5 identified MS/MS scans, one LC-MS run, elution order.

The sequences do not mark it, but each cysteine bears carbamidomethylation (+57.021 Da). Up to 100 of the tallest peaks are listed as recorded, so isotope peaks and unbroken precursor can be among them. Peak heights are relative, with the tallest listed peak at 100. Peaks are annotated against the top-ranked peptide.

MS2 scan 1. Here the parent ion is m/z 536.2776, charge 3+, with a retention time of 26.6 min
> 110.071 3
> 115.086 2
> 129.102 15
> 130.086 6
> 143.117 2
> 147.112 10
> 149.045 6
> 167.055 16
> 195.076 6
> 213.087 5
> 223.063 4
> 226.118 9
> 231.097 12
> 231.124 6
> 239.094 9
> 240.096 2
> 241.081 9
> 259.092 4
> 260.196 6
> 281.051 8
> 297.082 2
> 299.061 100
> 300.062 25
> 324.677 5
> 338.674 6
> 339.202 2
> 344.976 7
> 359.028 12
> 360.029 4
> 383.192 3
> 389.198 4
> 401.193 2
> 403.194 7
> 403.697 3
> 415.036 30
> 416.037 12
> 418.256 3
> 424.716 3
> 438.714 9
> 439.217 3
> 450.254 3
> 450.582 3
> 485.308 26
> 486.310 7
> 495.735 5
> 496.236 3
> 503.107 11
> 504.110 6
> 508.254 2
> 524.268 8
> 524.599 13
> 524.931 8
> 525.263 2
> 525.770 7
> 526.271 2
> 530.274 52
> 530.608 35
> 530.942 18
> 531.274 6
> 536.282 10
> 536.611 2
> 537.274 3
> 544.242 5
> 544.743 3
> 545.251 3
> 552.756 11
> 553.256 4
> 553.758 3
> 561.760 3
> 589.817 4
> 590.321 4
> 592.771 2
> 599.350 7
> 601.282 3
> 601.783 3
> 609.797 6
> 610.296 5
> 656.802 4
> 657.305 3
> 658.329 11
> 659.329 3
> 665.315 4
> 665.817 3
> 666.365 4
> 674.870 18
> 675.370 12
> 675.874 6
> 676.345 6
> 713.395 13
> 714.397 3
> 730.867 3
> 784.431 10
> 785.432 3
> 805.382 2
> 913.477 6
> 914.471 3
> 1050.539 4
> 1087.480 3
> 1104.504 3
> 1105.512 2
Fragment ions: 110.071 imm H; 129.102 y1-H2O+; 130.086 y1-NH3+; 147.112 y1+; 226.118 PQ internal; 231.097 a2+; 241.081 b2-H2O+; 259.092 b2+; 260.196 y2+; 338.674 b6-H2O++; 339.202 PQL internal; 403.194 b7-H2O++; 403.697 b7-H2O++ isotope; 438.714 b8-H2O++; 439.217 b8-H2O++ isotope; 485.308 y4+; 486.310 y4+ isotope; 495.735 b9-H2O++; 496.236 b9-H2O++ isotope; 525.770 y9++; 526.271 y9++ isotope; 530.274 prec-H2O+++; 530.608 prec-H2O+++ isotope; 530.942 prec-H2O+++ 2nd isotope; 531.274 prec-H2O+++ 3rd isotope; 552.756 b10-H2O++; 553.256 b10-H2O++ isotope; 553.758 b10-H2O++ 2nd isotope; 561.760 b10++; 589.817 y10++; 590.321 y10++ isotope; 599.350 y5+; 601.282 b11-H2O++; 601.783 b11-H2O++ isotope; 665.315 b12-H2O++; 665.817 b12-H2O++ isotope; 674.870 y12++; 675.370 y12++ isotope; 675.874 y12++ 2nd isotope; 676.345 b6-H2O+; 713.395 y6+; 714.397 y6+ isotope; 730.867 b13++; 784.431 y7+; 785.432 y7+ isotope; 805.382 b7-H2O+; 913.477 y8+; 1050.539 y9+; 1104.504 b10-H2O+; 1105.512 b10-H2O+ isotope
First choice: EEGLKHEANNPQLK
Confidence: 0.99
Other candidates: nothing close
Monoisotopic mass: 1605.8111 Da; Protein: Stress-induced-phosphoprotein 1 (STIP1, P31948); Protein positions: 96-109

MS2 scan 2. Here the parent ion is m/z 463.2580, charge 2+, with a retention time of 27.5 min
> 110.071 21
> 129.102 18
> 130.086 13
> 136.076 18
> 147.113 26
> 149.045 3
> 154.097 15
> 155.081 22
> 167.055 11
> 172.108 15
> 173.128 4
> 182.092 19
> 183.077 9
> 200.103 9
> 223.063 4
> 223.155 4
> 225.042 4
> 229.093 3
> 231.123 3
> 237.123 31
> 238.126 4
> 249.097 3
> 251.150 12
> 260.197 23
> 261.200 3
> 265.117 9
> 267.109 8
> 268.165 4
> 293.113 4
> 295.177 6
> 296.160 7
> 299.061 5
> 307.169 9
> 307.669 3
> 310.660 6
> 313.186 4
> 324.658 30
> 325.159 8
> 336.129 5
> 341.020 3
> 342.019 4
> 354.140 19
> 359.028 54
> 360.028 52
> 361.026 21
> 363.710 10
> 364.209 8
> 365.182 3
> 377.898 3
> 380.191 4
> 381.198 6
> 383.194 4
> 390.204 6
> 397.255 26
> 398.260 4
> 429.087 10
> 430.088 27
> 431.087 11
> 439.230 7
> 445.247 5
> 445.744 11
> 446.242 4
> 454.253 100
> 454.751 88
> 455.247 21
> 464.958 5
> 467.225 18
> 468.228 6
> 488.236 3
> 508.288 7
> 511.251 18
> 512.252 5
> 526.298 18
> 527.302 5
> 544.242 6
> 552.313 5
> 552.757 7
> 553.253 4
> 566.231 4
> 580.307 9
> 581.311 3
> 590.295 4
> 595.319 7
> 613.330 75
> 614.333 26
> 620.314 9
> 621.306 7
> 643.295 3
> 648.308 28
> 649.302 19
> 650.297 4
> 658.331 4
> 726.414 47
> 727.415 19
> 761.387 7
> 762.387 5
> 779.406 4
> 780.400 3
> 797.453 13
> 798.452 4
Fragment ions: 110.071 imm H; 129.102 y1-H2O+; 130.086 y1-NH3+; 147.113 y1+; 172.108 a2+; 182.092 b2-H2O+; 183.077 b2-NH3+; 200.103 b2+; 223.155 HL-CO internal; 249.097 EH-H2O internal; 251.150 HL internal; 260.197 y2+; 261.200 y2+ isotope; 267.109 EH internal; 295.177 b3-H2O+; 296.160 b3-NH3+; 307.169 y5++; 307.669 y5++ isotope; 313.186 b3+; 324.658 b6-H2O++; 325.159 b6-H2O++ isotope; 336.129 SEH-H2O internal; 354.140 SEH internal; 363.710 y6++; 364.209 y6++ isotope; 380.191 EHL internal; 381.198 b7-H2O++; 383.194 b4-NH3+; 390.204 b7++; 397.255 y3+; 398.260 y3+ isotope; 454.253 prec-H2O++; 454.751 prec-H2O++ isotope; 467.225 LSEH internal; 468.228 LSEH internal isotope; 508.288 y4-H2O+; 511.251 b5-H2O+; 512.252 b5-H2O+ isotope; 526.298 y4+; 527.302 y4+ isotope; 595.319 y5-H2O+; 613.330 y5+; 614.333 y5+ isotope; 648.308 b6-H2O+; 726.414 y6+; 727.415 y6+ isotope; 761.387 b7-H2O+; 762.387 b7-H2O+ isotope; 779.406 b7+; 797.453 y7+; 798.452 y7+ isotope
First choice: QALSEHLK
Confidence: 0.99
Other candidates: nothing close
Monoisotopic mass: 924.5029 Da; Protein: Stress-induced-phosphoprotein 1 (STIP1, P31948); Protein positions: 516-523

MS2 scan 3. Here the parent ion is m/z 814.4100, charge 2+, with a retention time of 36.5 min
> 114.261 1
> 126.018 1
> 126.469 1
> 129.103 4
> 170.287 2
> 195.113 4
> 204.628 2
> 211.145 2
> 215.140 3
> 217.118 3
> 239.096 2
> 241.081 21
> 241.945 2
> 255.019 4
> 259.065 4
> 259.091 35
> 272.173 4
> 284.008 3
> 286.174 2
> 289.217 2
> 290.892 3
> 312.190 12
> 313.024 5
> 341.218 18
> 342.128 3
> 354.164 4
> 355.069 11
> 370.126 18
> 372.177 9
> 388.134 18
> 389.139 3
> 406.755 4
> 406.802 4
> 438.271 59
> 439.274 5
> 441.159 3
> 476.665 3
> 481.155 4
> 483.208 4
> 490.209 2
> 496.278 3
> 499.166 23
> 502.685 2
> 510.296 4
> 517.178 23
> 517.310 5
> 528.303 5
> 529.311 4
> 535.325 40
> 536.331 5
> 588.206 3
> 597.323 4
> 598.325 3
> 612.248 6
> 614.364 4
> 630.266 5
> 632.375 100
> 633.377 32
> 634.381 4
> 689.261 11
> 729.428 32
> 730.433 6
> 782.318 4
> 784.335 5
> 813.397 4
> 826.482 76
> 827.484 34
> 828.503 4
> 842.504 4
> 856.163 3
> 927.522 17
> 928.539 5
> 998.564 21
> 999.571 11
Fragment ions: 129.103 y1-H2O+; 195.113 PP internal; 241.081 b2-H2O+; 259.091 b2+; 286.174 IAT internal; 341.218 y3+; 354.164 EEI-H2O internal; 370.126 b3-H2O+; 372.177 EEI internal; 388.134 b3+; 389.139 b3+ isotope; 438.271 y4+; 439.274 y4+ isotope; 499.166 b4-H2O+; 517.178 b4+; 535.325 y5+; 536.331 y5+ isotope; 612.248 b5-H2O+; 630.266 b5+; 632.375 y6+; 633.377 y6+ isotope; 634.381 y6+ 2nd isotope; 729.428 y7+; 730.433 y7+ isotope; 784.335 b7-H2O+; 826.482 y8+; 827.484 y8+ isotope; 927.522 y9+; 998.564 y10+; 999.571 y10+ isotope
First choice: EEEEIATPPPPPPPK
Confidence: 0.99
Other candidates: nothing close
Monoisotopic mass: 1626.8141 Da; Protein: Stress-induced-phosphoprotein 1 (STIP1, P31948); Protein positions: 192-206

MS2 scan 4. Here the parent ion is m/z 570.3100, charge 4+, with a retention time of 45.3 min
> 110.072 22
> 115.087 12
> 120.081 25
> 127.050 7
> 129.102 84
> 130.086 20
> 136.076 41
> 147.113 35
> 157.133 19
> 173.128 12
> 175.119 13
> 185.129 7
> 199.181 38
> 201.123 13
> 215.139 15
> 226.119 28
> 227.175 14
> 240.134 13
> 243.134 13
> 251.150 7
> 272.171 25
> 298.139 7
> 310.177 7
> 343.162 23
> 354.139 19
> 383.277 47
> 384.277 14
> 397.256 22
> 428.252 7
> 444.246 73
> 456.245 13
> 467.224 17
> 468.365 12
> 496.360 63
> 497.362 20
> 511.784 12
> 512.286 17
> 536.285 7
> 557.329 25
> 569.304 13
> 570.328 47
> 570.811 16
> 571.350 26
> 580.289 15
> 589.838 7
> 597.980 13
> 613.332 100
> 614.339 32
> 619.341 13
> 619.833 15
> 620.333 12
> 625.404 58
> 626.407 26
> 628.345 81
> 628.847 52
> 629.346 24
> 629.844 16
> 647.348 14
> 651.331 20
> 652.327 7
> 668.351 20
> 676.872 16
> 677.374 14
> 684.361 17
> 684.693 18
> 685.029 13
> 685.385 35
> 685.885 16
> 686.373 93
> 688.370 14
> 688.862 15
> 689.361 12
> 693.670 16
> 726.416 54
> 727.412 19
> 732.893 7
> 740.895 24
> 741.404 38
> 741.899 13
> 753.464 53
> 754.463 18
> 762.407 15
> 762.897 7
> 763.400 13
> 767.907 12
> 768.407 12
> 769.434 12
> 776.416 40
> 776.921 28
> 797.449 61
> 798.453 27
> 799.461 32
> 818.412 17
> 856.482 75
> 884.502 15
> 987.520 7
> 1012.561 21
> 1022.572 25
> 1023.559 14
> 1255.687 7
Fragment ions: 110.072 imm H; 129.102 y1-H2O+; 130.086 y1-NH3+; 147.113 y1+; 157.133 AL-CO internal; 173.128 LS-CO internal; 185.129 AL internal; 199.181 LI-CO internal; 201.123 LS internal; 215.139 LE-CO internal; 226.119 PQ internal; 227.175 LI internal; 243.134 LE internal; 251.150 HL internal; 354.139 SEH internal; 383.277 b3+; 384.277 b3+ isotope; 397.256 y3+; 467.224 LSEH internal; 468.365 a4+; 496.360 b4+; 497.362 b4+ isotope; 511.784 y9++; 512.286 y9++ isotope; 613.332 y5+; 614.339 y5+ isotope; 619.341 b10-H2O++; 619.833 b10-NH3++; 620.333 b10-NH3++ isotope; 625.404 b5+; 626.407 b5+ isotope; 628.345 b10++; 628.847 b10++ isotope; 629.346 b10++ 2nd isotope; 629.844 b10++ 3rd isotope; 668.351 b11-NH3++; 676.872 b11++; 677.374 b11++ isotope; 688.370 y12-H2O++; 688.862 y12-NH3++; 689.361 y12-NH3++ isotope; 726.416 y6+; 740.895 b12++; 741.404 b12++ isotope; 741.899 b12++ 2nd isotope; 753.464 b6+; 754.463 b6+ isotope; 762.897 y13++; 763.400 y13++ isotope; 767.907 b13-NH3++; 768.407 b13-NH3++ isotope; 776.416 b13++; 776.921 b13++ isotope; 797.449 y7+; 798.453 y7+ isotope; 818.412 y14-NH3++; 884.502 b7+; 1012.561 b8+; 1022.572 y9+; 1255.687 b10+
First choice: RLILEQMQKDPQALSEHLK selected as M+1
Confidence: 0.85
Other candidates: nothing close
Monoisotopic mass: 2276.2311 Da; Protein: Stress-induced-phosphoprotein 1 (STIP1, P31948); Protein positions: 505-523

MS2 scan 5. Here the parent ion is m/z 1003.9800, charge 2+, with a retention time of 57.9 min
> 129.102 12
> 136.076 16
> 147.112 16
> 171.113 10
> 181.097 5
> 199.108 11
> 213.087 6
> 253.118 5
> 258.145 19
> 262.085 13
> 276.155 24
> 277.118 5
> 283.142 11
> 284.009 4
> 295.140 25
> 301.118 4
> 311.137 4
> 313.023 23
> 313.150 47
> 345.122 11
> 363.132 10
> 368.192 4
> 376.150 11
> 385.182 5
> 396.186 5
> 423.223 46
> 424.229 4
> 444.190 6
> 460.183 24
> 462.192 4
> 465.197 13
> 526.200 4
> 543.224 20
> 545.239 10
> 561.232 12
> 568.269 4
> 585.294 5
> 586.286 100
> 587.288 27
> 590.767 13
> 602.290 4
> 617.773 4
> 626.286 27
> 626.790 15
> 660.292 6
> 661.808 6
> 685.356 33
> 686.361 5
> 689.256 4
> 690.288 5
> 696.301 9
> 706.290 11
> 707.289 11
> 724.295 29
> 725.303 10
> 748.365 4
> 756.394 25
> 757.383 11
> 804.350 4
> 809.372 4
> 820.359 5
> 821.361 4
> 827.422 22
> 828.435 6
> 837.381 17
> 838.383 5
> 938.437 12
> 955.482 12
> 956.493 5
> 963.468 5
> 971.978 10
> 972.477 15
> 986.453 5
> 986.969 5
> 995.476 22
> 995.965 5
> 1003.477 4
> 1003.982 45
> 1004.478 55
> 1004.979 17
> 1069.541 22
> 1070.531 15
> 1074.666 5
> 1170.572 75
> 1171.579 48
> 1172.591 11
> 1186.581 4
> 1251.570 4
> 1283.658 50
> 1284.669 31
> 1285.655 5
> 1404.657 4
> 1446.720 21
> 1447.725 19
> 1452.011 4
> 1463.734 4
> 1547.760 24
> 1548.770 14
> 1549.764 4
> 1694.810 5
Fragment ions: 129.102 y1-H2O+; 136.076 imm Y; 147.112 y1+; 171.113 a2+; 181.097 b2-H2O+; 199.108 b2+; 258.145 y2-H2O+; 262.085 NM[Oxidation] internal; 276.155 y2+; 277.118 FE internal; 283.142 YF-CO internal; 295.140 b3-H2O+; 311.137 YF internal; 313.150 b3+; 345.122 TNM[Oxidation]-H2O internal; 363.132 TNM[Oxidation] internal; 385.182 NQAA internal; 396.186 b4-CH4SO+; 423.223 y3+; 424.229 y3+ isotope; 460.183 b4+; 543.224 b5-H2O+; 561.232 b5+; 568.269 y4-H2O+; 586.286 y4+; 587.288 y4+ isotope; 685.356 y5+; 686.361 y5+ isotope; 696.301 a6+; 706.290 b6-H2O+; 724.295 b6+; 725.303 b6+ isotope; 756.394 y6+; 820.359 b7-NH3+; 821.361 b7-NH3+ isotope; 827.422 y7+; 837.381 b7+; 838.383 b7+ isotope; 938.437 b8+; 955.482 y8+; 956.493 y8+ isotope; 971.978 prec-CH4SO++; 972.477 prec-CH4SO++ isotope; 995.476 prec-NH3++; 1003.982 prec++; 1004.478 prec++ isotope; 1004.979 prec++ 2nd isotope; 1069.541 y9+; 1170.572 y10+; 1171.579 y10+ isotope; 1172.591 y10+ 2nd isotope; 1251.570 b11+; 1283.658 y11+; 1284.669 y11+ isotope; 1404.657 b13-NH3+; 1446.720 y12+; 1447.725 y12+ isotope; 1547.760 y13+; 1548.770 y13+ isotope; 1549.764 y13+ 2nd isotope; 1694.810 y14+
First choice: PTNM[Oxidation]TYITNQAAVYFEK
Confidence: 0.99
Other candidates: nothing close
Monoisotopic mass: 2005.9455 Da; Protein: Stress-induced-phosphoprotein 1 (STIP1, P31948); Protein positions: 256-272

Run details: Species of origin: Homo sapiens. These are HCD spectra.